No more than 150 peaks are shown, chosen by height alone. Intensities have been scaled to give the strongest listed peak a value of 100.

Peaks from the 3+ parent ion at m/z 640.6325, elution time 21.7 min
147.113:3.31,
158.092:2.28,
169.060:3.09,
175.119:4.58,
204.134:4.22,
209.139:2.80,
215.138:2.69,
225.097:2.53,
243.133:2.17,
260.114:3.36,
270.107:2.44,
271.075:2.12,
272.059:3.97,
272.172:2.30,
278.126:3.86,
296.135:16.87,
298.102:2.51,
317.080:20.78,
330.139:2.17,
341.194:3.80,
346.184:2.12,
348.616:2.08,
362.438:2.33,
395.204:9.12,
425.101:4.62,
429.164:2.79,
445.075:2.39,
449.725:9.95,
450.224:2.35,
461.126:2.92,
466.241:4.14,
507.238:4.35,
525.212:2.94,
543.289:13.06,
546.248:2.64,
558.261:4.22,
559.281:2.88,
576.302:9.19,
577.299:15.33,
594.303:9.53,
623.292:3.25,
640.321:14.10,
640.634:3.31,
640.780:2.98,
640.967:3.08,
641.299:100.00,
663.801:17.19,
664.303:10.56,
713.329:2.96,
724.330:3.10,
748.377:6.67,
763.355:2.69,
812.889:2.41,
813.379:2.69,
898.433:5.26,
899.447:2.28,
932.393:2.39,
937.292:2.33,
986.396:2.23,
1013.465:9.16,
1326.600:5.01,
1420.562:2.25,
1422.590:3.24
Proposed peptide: ASHVAQPSEN(+0.98)GKDEQHGK
How sure: near certain
Could also be: -
PTMs: deamidation on N10; Error: -0.7 ppm; Matched intensity: 34%; Bond coverage: 11 of 17; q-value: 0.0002; Protein: Membrane-bound glycerophospholipid O-acyltransferase 2 (Mboat2, Q8R3I2); Protein's organism: Mus musculus; Precursor neutral mass: 1918.876 Da
Fragment assignments:
mz,ion
147.11,y1
204.13,y2
225.10,internal SH
278.13,b3-H2O
296.14,b3
341.19,y3
346.18,b7++
395.20,b4
429.16,internal PSEN(+0.98)
449.73,y8++
450.22,y8++ iso1
466.24,b5
507.24,y9++
594.30,b6
640.63,parent+++
640.97,parent+++ iso1
663.80,y12++
664.30,y12++ iso1
713.33,y6
763.36,y14++
812.89,y15++
898.43,y8
1013.47,y9
1326.60,y12

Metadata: The sample was obtained from Mus musculus. The sample: genotype: wild type. Proteins were proteolysed with trypsin. Fragmentation was carried out by HCD, with Q Exactive Plus as the instrument.